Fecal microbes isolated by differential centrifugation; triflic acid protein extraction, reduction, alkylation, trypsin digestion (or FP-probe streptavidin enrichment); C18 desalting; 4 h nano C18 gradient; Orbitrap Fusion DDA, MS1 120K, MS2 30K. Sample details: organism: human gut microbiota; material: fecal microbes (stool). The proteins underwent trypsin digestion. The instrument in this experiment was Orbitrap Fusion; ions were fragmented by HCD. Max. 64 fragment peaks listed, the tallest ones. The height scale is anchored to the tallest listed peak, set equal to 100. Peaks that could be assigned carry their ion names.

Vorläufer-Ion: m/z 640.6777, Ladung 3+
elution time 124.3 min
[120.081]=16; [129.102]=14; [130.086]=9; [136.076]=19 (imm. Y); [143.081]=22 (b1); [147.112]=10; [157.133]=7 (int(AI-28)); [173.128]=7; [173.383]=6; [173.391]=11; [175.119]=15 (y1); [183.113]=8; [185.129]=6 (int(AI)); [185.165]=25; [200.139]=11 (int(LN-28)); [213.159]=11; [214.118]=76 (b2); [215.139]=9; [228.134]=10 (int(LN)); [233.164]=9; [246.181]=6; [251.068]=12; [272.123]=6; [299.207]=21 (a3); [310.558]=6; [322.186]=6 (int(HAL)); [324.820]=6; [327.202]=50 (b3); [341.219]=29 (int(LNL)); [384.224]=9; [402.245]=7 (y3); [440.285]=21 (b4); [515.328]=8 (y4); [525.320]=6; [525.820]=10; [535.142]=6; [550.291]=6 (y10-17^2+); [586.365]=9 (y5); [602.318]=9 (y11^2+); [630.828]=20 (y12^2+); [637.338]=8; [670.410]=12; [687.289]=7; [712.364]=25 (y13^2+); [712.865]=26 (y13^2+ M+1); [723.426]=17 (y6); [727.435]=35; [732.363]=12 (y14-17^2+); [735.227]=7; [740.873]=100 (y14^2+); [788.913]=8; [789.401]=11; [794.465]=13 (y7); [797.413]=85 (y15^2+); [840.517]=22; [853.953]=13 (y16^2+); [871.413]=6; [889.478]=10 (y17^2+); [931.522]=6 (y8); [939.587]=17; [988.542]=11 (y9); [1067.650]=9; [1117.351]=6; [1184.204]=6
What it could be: {"(+43.01)-VAIIGYGSQGHAHALNLR": "low, 45%", "(+43.01)-VAILGYGSQGHAHALNLR": "low, 45%"}
The sequence fits with Ile and with Leu.
Precursor neutral mass: 1919.011 Da